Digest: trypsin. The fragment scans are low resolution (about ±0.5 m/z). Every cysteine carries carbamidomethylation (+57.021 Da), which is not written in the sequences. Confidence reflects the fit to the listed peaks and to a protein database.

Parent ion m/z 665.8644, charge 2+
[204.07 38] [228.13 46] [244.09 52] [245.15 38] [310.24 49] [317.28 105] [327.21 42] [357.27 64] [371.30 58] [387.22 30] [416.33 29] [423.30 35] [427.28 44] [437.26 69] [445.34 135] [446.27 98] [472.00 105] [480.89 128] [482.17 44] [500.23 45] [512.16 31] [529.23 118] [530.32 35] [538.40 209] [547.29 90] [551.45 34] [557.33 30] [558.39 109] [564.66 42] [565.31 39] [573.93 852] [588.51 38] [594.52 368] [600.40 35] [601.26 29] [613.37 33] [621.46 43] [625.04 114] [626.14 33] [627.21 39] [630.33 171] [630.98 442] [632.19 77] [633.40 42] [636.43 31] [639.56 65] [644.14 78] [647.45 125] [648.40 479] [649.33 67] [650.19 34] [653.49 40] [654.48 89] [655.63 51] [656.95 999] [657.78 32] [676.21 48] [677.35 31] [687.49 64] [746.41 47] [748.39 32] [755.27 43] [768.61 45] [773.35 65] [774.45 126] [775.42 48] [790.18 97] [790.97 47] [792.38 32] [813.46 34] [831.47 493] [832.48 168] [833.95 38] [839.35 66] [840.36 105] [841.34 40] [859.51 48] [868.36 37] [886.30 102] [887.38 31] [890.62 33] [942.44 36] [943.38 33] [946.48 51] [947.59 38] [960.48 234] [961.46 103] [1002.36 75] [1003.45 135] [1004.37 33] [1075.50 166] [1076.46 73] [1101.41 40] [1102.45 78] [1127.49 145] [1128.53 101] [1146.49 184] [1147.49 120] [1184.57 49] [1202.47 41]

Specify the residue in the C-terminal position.
That is lysine (K).

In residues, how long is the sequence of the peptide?
Residue count: 13.

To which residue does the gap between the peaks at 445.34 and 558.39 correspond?
The residue matching the gap of 113.05 is leucine or isoleucine (L/I), residue mass 113.08.

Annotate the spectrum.
y2 +GK	204.07
y3 +L	317.28
y4 +K	445.34
y5 +I	558.39
y6 +E	687.49
y7 +S	774.45
y8 +G	831.47
y9 +E	960.48
y9++	480.89
y10 +D	1075.50
y10++	538.40
y11 +A	1146.49
y11++	573.93
y12++ +L	630.33
b4	371.30
b5 +E	500.23
b6 +G	557.33
b8 +SE	773.35
b9 +I	886.30
b11 +KL	1127.49
b12 +G	1184.57
y4-H2O	427.28
y8-H2O	813.46
y9-H2O	942.44
b5-H2O	482.17
b8-H2O	755.27
b9-H2O	868.36
a3	228.13
a6 or y10-H2O++	529.23
prec-H2O++	656.95
y7 isotope	775.42
y8 isotope	832.48
b9 isotope	887.38
y9 isotope	961.46
y10 isotope	1076.46
y11 isotope	1147.49

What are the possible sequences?
ALADEGSEIKLGK
Match confidence: very strong

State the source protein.
Protein disulfide-isomerase (CGI_10026048, K1Q6X5), residues 67 to 79; it is shared, with other genes numbering 7.

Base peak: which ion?
m/z 656.95 = prec-H2O++; the whole peptide after loss of water.